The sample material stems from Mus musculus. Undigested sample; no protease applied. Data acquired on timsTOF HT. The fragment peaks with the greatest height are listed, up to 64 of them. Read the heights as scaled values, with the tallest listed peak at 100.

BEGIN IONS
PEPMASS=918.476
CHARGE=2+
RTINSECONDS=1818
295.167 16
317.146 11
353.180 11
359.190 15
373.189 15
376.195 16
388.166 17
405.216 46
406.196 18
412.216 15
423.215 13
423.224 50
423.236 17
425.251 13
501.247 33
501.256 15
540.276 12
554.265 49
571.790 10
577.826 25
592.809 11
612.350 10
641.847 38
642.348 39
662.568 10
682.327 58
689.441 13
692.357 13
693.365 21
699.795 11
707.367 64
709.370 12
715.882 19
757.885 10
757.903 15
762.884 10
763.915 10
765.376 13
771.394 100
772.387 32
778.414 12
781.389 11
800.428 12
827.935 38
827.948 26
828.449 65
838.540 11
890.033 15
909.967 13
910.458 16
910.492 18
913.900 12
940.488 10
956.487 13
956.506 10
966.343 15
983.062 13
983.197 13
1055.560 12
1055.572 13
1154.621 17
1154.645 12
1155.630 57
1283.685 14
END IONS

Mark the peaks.
- y2+, 295.167
- b4+, 359.190
- internal MQL, 373.189
- internal GAMQ, 388.166
- y3-H2O+, 405.216
- y3-NH3+, 406.196
- b5-H2O+, 412.216
- y3+, 423.224
- b6-H2O+, 540.276
- y4+, 554.265
- b11++, 577.826
- b13++, 641.847
- b13++ isotope, 642.348
- y6+, 682.327
- b14++, 707.367
- b15-NH3++, 762.884
- b15++, 771.394
- y7+, 781.389
- b16++, 827.935
- prec-NH3++, 909.967
- b9+, 956.487
- b10+, 1055.560
- b11+, 1154.621

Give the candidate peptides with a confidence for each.
TGISAQQNRVVGAMQLY (prob. 99%)

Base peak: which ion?
The ion b15++ gives the peak at m/z 771.394; it corresponds to the first 15 residues (TGISAQQNRVVGAMQ), charge 2+.

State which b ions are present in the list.
b4, b9, b10, b11, b13, b14, b15 and b16.